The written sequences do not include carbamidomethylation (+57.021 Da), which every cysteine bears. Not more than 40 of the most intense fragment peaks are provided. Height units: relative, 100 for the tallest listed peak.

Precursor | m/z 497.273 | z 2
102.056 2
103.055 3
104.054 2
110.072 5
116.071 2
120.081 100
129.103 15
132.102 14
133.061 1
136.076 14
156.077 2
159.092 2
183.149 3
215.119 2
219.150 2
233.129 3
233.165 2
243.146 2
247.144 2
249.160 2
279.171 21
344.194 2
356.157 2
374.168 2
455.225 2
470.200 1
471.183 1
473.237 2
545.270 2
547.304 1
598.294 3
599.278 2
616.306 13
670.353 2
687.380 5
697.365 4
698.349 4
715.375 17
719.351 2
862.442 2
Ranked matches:
* KNTGSGAVFL (firm)
PTMs: none | Molecular formula: C44H72N12O14 | Calculated mass: 992.5291 Da | Matched intensity: 72% | Cleavages seen: 6 of 9 | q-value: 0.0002
Identified fragments: {"imm. F": 120.081, "y1": 132.102, "int. VF-28": 219.150, "b2": 243.146, "int. VF": 247.144, "y2": 279.171, "b3": 344.194, "b6": 545.270, "b7-18": 598.294, "b7-17": 599.278, "b7": 616.306, "a8": 687.380, "b8-18": 697.365, "b8-17": 698.349, "b8": 715.375, "b9": 862.442}

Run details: Sample origin: Macrostomum lignano. The sample: strain: DV1; material: tail tissue; extract: deglycosylated. The proteins were cleaved with Lys-N. These are HCD spectra acquired on Q Exactive.